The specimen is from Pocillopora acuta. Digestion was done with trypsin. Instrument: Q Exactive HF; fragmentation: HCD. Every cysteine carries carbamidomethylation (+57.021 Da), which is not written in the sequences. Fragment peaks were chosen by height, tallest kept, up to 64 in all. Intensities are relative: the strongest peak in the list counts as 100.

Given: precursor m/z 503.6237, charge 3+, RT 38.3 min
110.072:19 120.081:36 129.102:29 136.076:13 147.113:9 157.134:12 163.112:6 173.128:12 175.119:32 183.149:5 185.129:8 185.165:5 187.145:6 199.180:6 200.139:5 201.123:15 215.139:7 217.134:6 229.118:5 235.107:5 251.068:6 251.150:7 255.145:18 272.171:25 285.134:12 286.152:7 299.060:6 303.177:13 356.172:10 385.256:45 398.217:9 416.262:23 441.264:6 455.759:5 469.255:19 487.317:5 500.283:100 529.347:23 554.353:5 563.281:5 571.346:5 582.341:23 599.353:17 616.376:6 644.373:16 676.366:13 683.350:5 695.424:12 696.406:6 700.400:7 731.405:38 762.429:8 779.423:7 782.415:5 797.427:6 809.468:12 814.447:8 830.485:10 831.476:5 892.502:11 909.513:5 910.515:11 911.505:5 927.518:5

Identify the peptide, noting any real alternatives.
LAFHILNTVDIPR
ID confidence: high, 99%

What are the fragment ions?
imm(H) 110.072, imm(F) 120.081, a2 157.134, internal TV-CO 173.128, y1 175.119, b2 185.129, internal TV 201.123, internal DI 229.118, internal HI 251.150, y2-NH3 255.145, y2 272.171, internal FH 285.134, internal AFH 356.172, y3 385.256, internal FHI 398.217, a4 441.264, b8 2+ 455.759, b4 469.255, y4 500.283, b5 582.341, y5 599.353, b6 695.424, y6 700.400, b7 809.468, y7 814.447, b8-H2O 892.502, y8-H2O 909.513, b8 910.515, y8 927.518

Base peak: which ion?
That peak, m/z 500.283, is y4: the last 4 residues (DIPR), charge 1+.